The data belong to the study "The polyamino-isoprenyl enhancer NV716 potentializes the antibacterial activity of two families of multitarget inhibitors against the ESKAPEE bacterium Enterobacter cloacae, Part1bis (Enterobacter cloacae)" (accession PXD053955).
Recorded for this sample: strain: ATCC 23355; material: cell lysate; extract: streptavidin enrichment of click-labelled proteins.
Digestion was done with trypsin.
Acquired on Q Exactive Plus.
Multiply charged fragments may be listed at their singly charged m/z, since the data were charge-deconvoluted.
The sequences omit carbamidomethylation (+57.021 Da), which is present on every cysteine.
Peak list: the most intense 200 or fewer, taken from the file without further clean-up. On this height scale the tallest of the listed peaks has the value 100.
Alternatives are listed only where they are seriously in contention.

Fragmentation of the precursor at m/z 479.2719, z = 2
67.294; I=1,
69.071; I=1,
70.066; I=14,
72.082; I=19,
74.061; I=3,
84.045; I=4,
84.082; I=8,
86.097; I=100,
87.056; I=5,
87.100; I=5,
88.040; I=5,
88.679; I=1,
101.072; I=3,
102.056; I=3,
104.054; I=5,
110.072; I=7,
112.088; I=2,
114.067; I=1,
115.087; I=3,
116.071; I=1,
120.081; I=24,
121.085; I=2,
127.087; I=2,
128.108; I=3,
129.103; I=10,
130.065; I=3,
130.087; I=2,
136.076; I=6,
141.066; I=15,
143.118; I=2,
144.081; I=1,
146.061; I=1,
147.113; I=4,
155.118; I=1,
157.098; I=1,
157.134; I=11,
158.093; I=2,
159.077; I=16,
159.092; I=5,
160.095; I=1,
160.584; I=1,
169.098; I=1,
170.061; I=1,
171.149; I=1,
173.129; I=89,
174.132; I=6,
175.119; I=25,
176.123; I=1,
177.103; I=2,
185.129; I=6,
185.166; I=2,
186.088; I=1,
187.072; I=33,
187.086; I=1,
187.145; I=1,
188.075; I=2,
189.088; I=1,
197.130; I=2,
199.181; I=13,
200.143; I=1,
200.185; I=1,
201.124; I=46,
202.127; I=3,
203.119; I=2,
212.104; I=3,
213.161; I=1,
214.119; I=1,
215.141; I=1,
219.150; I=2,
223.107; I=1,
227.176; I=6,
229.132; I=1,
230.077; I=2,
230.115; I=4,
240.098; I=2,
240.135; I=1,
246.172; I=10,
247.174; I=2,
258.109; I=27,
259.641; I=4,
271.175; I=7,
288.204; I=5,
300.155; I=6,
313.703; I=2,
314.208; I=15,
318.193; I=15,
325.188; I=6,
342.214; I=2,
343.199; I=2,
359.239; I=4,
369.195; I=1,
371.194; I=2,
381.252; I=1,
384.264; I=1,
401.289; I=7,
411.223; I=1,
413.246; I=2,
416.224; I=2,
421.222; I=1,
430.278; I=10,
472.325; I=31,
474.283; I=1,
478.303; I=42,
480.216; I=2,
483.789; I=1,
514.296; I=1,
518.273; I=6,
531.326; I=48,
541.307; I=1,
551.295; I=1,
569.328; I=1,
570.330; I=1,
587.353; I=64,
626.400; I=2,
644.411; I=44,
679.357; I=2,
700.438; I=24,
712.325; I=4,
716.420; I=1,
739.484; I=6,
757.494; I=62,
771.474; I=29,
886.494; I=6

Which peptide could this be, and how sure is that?
ADALDALIR
How sure: 0.99

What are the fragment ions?
86.097 imm. L/I; 87.100 imm. L/I isotope; 88.040 imm. D; 112.088 imm. R-NH3; 158.093 y1-NH3; 159.077 a2; 175.119 y1; 176.123 y1 isotope; 187.072 b2; 188.075 b2 isotope; 230.115 a3; 240.098 b3-H2O; 258.109 b3; 271.175 y2-NH3; 288.204 y2; 300.155 internal-DAL; 343.199 a4; 371.194 b4; 384.264 y3-NH3; 401.289 y3; 472.325 y4; 570.330 y5-NH3; 587.353 y5; 700.438 y6; 771.474 y7; 886.494 y8